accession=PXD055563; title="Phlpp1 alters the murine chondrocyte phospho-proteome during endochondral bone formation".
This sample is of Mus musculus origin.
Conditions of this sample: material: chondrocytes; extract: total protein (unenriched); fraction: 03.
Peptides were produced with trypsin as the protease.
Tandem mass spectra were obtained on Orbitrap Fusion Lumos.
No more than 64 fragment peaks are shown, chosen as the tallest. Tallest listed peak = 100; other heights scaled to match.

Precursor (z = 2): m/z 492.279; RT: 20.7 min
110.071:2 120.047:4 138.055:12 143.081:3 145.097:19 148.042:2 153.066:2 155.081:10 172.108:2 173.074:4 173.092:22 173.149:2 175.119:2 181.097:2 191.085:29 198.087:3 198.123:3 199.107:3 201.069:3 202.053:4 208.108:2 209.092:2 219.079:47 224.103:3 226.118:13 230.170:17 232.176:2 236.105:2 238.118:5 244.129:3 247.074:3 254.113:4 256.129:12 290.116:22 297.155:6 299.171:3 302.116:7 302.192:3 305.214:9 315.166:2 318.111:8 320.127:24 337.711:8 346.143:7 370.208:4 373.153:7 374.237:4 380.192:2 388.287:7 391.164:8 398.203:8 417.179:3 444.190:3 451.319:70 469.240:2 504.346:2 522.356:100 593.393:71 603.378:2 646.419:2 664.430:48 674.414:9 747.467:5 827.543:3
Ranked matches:
1. TAM(+15.99)AAAK(+304.21) [almost certain]
PTMs: oxidation on M3 and a TMTpro tag on K7
Elemental formula: C35[13C]7H75N9[15N]2O13S
Matched intensity: 75%
Marked peaks: {"AA internal": 143.081, "a2": 145.097, "b2-H2O": 155.081, "b2": 173.092, "AM(+15.99)-CO internal": 191.085, "AM(+15.99) internal": 219.079, "b3-CH4SO": 256.129, "AM(+15.99)A internal": 290.116, "b3-H2O": 302.116, "whole tag": 305.214, "b3": 320.127, "b4-H2O": 373.153, "b4": 391.164, "b5-CH4SO": 398.203, "b5-H2O": 444.190, "y1": 451.319, "b6-CH4SO": 469.240, "y2-H2O": 504.346, "y2": 522.356, "y3": 593.393, "y4-H2O": 646.419, "y4": 664.430, "y5-CH4SO": 747.467}